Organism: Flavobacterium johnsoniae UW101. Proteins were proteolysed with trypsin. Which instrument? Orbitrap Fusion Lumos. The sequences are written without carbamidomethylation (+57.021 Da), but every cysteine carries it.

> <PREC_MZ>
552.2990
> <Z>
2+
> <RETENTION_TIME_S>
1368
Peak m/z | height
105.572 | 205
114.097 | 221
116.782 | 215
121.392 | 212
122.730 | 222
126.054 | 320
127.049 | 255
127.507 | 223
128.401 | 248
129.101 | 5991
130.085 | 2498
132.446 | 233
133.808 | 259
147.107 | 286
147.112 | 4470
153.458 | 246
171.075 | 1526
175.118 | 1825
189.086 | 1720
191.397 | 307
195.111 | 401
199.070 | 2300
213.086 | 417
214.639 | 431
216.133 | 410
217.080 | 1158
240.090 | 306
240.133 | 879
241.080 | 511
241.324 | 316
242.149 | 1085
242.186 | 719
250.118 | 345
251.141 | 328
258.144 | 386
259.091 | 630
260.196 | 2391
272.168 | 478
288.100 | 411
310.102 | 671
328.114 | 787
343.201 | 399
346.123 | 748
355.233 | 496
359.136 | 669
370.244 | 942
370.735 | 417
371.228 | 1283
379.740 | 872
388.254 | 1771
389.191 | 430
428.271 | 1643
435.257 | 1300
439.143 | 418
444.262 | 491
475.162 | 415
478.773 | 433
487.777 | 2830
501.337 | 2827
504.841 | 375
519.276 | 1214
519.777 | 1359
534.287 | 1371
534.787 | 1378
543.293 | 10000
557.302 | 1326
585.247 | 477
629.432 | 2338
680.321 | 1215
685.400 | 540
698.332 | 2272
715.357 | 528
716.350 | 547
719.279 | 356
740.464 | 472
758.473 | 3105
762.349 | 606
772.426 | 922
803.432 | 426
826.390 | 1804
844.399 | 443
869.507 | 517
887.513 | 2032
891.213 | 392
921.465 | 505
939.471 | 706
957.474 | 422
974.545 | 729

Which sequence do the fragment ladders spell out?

The precursor is at m/z 552.2990, its charge is 2+, and its neutral mass is 1102.583 Da.

y ions, from the C-terminus, starting at water plus a proton (19.018):
y1 147.112: +128.094 = K
y2 260.196: +113.084 = L/I
y3 388.254: +128.058 = Q
y4 501.337: +113.083 = L/I
y5 629.432: +128.095 = K
y6 758.473: +129.041 = E
y7 887.513: +129.040 = E
y8 974.545: +87.032 = S
Step from the last y ion to MH+: 129.05 = E

b series (read from the N-terminus; start 1.007, a proton):
b2 217.080: +216.073 = a gap (could be D + T, or E + S, in either order)
b3 346.123: +129.043 = E
b4 475.162: +129.039 = E
b6 716.350: +241.188 = a gap (could be K + L/I, in either order)
b7 844.399: +128.049 = Q
b8 957.474: +113.075 = L/I
From the last b ion up to MH+ less water: 128.11 = K

The matched peptide reads ESEEKIQLK and has a calculated mass of 1102.587 Da. The ladders do not distinguish L from I.

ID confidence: 99%
Ion assignments:
ion	m/z
precursor-H2O²⁺	543.293
y1-H2O	129.101
y1	147.112
y6	758.473
y8²⁺	487.777
y4	501.337
y1-NH3	130.085
y2	260.196
y5	629.432
b2-H2O	199.070
b6-H2O	698.332
y7	887.513
b7-H2O	826.390
y3	388.254
a2	189.086
y7-H2O²⁺	435.257
y3-NH3	371.228
b2	217.080
int(IQ)	242.149
y3-H2O	370.244
int(EK-H2O)	240.133
y6²⁺	379.740
b3-H2O	328.114
b3	346.123
y8	974.545
y2-H2O	242.186
b8-H2O	939.471
int(EE)	259.091
b6	716.350
y7-H2O	869.507
int(EE-H2O)	241.080
int(IQL)	355.233
y7²⁺	444.262
b5-H2O	585.247
y6-H2O	740.464
b7	844.399
y8-H2O²⁺	478.773
b8	957.474
y6-H2O²⁺	370.735
b4	475.162
int(EK)	258.144